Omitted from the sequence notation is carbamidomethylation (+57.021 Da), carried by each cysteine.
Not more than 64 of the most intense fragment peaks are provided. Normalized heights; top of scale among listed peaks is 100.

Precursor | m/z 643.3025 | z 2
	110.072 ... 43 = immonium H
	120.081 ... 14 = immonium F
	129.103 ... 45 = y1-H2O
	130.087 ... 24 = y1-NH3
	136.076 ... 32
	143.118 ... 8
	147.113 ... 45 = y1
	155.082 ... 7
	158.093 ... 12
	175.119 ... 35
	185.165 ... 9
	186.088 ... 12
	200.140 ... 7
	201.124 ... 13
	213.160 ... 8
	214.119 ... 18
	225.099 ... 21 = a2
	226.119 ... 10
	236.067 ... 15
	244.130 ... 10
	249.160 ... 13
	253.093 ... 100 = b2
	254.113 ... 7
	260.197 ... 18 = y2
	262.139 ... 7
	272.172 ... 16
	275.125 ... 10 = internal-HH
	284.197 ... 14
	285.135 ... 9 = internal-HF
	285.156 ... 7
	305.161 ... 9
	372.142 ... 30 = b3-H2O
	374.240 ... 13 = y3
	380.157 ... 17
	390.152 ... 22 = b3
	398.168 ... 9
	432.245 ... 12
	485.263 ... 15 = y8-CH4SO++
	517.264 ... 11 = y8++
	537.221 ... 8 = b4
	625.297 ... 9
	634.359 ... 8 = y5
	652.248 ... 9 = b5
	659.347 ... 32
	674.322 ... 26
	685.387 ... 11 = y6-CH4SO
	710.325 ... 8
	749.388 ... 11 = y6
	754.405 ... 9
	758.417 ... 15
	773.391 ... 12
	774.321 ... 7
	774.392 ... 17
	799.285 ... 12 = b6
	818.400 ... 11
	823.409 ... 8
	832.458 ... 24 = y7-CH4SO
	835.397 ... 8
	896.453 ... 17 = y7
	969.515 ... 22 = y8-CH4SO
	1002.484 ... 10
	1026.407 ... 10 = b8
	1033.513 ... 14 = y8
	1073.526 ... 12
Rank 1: DHHFDM(ox)INIK
Certainty: confident, 99%
Precursor mass error: -1.3 ppm; Cleavages seen: 8 of 9; Protein match: NADH dehydrogenase [ubiquinone] 1 alpha subcomplex assembly factor 4 (NDUFAF4, Q9P032); Location: 98-107; Order not shown by the fragments: D1-H2

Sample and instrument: Recorded for this sample: material: SDS-PAGE gel band of immunoprecipitate; treatment: immunoprecipitation with monoclonal antibody; extract: antibody pull-down, in-gel digest. Peptides were produced with trypsin as the protease. Method used for fragmentation: HCD.